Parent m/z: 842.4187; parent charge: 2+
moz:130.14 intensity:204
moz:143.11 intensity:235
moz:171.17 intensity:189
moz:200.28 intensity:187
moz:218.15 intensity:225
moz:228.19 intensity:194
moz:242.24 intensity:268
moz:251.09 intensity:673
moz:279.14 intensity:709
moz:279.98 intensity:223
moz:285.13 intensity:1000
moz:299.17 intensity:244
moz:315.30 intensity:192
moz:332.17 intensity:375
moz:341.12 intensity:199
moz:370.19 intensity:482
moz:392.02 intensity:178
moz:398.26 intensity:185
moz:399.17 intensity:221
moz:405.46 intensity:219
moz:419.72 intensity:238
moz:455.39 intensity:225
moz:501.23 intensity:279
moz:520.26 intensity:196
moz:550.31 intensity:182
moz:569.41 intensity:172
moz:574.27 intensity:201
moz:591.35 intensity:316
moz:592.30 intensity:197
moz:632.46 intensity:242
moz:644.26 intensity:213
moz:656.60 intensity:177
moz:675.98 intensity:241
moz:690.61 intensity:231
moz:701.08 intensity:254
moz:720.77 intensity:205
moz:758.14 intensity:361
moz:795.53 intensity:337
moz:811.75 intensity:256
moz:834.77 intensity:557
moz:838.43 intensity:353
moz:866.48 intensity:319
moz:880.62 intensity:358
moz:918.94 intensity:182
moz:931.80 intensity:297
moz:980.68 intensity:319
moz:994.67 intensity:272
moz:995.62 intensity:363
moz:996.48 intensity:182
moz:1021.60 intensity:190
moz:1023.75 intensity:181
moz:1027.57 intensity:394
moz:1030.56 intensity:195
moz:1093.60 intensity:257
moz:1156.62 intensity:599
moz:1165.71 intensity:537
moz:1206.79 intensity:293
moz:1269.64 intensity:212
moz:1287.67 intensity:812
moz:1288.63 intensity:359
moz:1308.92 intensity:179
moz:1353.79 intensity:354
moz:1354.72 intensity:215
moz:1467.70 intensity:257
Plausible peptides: {"DYIQAVQAYNTEIR": "secure, 99%"}
Mods: none; Elemental formula: C74H114N20O25; Monoisotopic mass: 1682.8264 Da; Precursor mass error: -2.1 ppm; Matched intensity: 20%; Cleavages seen: 7 of 13; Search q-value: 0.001; Order taken from the database: D1-Y2, I3-Q4, N10-R14
Ions assigned:
- y_5, 632.46
- y_6 +Y, 795.53
- y_7 +A, 866.48
- y_8 +Q, 994.67
- y_9 +V, 1093.60
- b_2 +DY, 279.14
- b_4 +IQ, 520.26
- b_5 +A, 591.35
- y_4-NH3, 501.23
- b_5-NH3, 574.27
- a_2, 251.09

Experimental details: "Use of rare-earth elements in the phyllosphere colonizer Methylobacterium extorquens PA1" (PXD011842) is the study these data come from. The sample comes from Methylorubrum extorquens PA1. Sample details: strain: PA1; material: bacterial cells. The digestion used trypsin. Fragmentation: HCD; instrument: Orbitrap Fusion. MS2 resolution: low (0.5 m/z tolerance).